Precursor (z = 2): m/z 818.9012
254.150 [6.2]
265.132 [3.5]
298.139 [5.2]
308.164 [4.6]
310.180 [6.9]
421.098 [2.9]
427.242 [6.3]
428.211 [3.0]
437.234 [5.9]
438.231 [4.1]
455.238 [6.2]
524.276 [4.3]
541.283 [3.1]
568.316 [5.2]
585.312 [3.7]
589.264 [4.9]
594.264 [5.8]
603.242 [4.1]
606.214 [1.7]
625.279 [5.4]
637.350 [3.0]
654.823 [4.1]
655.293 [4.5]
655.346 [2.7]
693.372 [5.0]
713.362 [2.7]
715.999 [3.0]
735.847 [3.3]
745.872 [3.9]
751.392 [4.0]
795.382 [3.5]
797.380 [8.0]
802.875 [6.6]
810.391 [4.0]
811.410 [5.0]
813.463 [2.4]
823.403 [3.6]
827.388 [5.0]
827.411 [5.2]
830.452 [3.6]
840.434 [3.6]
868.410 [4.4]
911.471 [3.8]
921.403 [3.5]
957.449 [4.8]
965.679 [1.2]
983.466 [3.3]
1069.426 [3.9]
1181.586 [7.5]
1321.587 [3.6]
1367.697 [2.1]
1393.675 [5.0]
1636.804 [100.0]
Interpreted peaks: 797.380 is y(7), 427.242 is a(4), 455.238 is b(4), 437.234 is b(4)-H2O, 625.279 is y(5), 568.316 is b(5), 868.410 is y(8), 751.392 is b(7)-H2O, 810.391 is p-NH3^2+, 911.471 is b(9), 823.403 is b(8)-NH3, 840.434 is b(8), 637.350 is b(6)-H2O, 655.346 is b(6)
Best candidate: GLHFLSNAATDAYEK
Est. probability: 0.99
PTMs: none; Theoretical neutral mass: 1635.7893 Da; Precursor error: -0.9 ppm; Bonds covered: 7 of 14; Protein match: Cysteine desulfurase (BruAb1_0943, Q57DH7); Species: Brucella abortus; Precursor neutral mass: 1635.788 Da; Residues the ladder does not order: G1-F4, D11-K15

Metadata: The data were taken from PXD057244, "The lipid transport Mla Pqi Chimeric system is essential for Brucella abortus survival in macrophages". The sample was obtained from Brucella abortus. Conditions of this sample: material: cell lysate; extract: Strep-tag affinity pull-down of MpcA (MagStrep XT beads). The protein sample was treated with trypsin for digestion. Recorded on timsTOF Pro.